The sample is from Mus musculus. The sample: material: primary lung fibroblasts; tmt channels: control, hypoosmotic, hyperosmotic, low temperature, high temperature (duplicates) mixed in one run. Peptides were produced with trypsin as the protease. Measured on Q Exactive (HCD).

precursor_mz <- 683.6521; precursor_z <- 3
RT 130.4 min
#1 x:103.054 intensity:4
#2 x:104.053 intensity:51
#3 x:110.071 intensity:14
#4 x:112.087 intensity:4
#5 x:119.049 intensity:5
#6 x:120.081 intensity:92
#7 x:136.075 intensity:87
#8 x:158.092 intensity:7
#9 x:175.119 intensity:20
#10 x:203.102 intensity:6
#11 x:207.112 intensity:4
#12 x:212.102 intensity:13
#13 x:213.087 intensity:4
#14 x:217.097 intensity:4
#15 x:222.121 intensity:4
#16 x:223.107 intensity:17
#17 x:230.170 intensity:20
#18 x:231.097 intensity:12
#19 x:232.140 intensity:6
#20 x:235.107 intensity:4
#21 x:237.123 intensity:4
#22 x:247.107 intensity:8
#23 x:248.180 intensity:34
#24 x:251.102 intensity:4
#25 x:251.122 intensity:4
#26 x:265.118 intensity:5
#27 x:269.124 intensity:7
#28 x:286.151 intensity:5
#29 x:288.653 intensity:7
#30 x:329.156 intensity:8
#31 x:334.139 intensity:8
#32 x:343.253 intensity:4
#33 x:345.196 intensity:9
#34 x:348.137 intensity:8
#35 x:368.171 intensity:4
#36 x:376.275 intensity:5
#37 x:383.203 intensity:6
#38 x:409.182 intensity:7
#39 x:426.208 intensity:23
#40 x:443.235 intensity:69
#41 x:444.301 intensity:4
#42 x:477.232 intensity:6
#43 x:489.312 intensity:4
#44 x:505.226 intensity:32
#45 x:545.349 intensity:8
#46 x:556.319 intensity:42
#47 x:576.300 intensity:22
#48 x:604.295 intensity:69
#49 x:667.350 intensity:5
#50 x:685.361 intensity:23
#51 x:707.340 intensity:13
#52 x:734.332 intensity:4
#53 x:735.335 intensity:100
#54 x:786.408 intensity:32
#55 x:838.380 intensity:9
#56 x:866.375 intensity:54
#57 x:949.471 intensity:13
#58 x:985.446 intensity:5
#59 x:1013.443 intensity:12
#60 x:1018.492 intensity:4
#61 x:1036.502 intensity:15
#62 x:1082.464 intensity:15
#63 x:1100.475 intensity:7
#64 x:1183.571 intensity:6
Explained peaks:
ion	m/z
M immonium	104.053
R-NH3 immonium	112.087
F immonium	120.081
Y immonium	136.075
y1-NH3	158.092
y1	175.119
TE-CO internal	203.102
FS-CO internal	207.112
PN internal	212.102
TE-H2O internal	213.087
FS-H2O internal	217.097
y4²⁺	222.121
SY-CO internal	223.107
intact tag	230.170
TE internal	231.097
y2	232.140
FS internal	235.107
YT-CO internal	237.123
YT-H2O internal	247.107
SY internal	251.102
YT internal	265.118
PNG internal	269.124
y3-NH3	329.156
b1	345.196
y4-NH3	426.208
y4	443.235
a2	477.232
b2	505.226
y5	556.319
a3	576.300
b3	604.295
y6-H2O	667.350
y6	685.361
a4	707.340
b4	735.335
y7	786.408
a5	838.380
b5	866.375
y8	949.471
a6	985.446
b6	1013.443
y9-H2O	1018.492
y9	1036.502
b7-H2O	1082.464
b7	1100.475
y10	1183.571
Sequences that fit:
  [TMT6plex]-DC[Carbamidomethyl]VMMFSYTELPNGR (confident, 99%)
Modified residues: a TMT 6/10/11-plex tag on the N-terminus and carbamidomethylation on C2
Molecular formula: C85[13C]4H138N21[15N]O27S3
Share of listed intensity explained: 88%
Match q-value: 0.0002
Source protein: Integrin beta-5 (Itgb5, O70309)
Residues: 689-703
Organism: Mus musculus
Neutral mass: 2047.934 Da
Order taken from the database: P12-N13